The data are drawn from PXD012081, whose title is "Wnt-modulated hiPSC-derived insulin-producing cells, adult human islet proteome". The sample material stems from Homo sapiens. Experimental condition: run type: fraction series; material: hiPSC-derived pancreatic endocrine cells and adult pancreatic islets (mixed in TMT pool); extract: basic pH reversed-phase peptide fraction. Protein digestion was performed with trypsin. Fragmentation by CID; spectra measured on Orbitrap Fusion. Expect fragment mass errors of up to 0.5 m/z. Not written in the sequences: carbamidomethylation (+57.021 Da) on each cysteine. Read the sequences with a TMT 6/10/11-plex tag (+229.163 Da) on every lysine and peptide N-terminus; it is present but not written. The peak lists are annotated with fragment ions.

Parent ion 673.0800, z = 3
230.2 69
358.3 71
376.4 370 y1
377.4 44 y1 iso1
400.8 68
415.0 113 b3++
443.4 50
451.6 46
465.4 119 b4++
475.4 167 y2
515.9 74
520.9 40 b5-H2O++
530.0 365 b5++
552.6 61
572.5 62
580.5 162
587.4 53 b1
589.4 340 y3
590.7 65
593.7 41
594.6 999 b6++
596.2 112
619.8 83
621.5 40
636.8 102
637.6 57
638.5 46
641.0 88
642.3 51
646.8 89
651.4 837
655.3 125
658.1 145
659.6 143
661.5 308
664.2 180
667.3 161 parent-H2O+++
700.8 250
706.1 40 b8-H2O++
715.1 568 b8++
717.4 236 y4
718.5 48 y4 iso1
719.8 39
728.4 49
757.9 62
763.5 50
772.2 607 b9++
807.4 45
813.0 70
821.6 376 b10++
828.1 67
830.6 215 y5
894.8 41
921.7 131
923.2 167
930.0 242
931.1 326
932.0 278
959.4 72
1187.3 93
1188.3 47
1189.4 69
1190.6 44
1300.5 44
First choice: KQLTEELQNVK (0.99)
Calculated mass: 2016.2188 Da | Explained intensity: 48% | Protein: Syntaxin-binding protein 4 (STXBP4, Q6ZWJ1) | Location: 326-336 | Measured neutral mass: 2016.218 Da